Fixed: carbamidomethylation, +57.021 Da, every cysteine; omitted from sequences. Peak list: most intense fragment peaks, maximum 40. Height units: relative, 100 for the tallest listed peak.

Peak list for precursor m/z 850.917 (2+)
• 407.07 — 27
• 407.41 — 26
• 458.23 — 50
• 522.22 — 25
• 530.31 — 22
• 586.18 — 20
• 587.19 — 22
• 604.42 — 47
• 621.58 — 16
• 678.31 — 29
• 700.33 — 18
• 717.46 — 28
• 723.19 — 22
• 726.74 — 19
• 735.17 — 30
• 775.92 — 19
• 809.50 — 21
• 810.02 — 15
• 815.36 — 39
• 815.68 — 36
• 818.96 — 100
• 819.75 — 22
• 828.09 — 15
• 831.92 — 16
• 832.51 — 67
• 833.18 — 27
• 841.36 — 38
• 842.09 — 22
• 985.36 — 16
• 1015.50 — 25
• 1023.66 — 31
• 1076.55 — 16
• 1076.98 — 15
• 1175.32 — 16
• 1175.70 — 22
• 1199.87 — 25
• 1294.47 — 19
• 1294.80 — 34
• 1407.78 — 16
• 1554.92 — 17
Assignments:
604.42	y5-NH3
815.36	y7
1294.80	b12
1023.66	b9
678.31	y6
407.07	y3
522.22	y4
1015.50	y9
842.09	precursor-H2O++
1175.70	y10
1554.92	b14
1407.78	b13
621.58	y5
Leading candidate: LVEALCAEHGVDLM[Oxidation]K
Conf.: almost certain
Runners-up: none close
PTMs: oxidation on M14
Chemical formula: C72H121N19O24S2
Monoisotopic mass: 1699.8273 Da
Explained intensity: 32%
Bonds covered: 9 of 14
Protein: 40S ribosomal protein S12 (AB1Y20_003893, A0AB34J5X5)
Position in protein: 75-89
Protein's organism: Prymnesium parvum
Measured neutral mass: 1699.819 Da

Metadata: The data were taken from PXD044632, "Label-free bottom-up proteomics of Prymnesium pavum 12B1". Species sampled: Prymnesium parvum. Sample conditions: strain: 12B1; material: lyophilized cell pellet; extract: tryptic peptides (urea/SDS lysate). The digesting enzyme was trypsin. Fragmentation was carried out by CID, with Orbitrap Fusion as the instrument. Expect fragment mass errors of up to 0.5 m/z.